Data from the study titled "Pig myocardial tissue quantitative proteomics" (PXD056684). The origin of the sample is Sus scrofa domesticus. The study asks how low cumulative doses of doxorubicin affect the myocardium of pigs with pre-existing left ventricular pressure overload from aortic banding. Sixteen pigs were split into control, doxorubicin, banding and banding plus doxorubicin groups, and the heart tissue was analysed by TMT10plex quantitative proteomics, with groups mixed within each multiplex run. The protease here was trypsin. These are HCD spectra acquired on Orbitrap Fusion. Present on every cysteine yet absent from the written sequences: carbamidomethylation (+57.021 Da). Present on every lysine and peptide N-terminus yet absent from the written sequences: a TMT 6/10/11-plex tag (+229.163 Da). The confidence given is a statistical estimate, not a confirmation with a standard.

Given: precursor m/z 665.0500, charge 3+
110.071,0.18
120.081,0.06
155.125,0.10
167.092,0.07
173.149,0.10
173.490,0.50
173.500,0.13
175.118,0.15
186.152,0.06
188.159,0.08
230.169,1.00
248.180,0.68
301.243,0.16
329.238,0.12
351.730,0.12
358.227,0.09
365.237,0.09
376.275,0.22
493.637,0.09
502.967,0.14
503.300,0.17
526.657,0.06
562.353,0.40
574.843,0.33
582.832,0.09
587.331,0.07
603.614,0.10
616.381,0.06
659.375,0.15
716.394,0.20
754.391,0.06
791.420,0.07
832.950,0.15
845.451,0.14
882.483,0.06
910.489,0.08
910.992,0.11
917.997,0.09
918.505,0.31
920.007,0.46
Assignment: VSSINDKNDWK (almost certain, 99%)
Modified residues: only the fixed ones
Molecular formula: C80[13C]12H148N19[15N]3O26
Precursor error: +1.7 ppm
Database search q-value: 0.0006
Neutral mass: 1992.128 Da
Stretches of unproven order: N5-D6, N8-D9
Peak labels:
376.275,y1
562.353,y2
791.420,y4
574.843,y5(2+)
832.950,y10(2+)
329.238,b1
503.300,b3
616.381,b4
845.451,b6
716.394,b9(2+)
301.243,a1
659.375,parent-NH3(3+)
587.331,internal-NDK
230.169,whole tag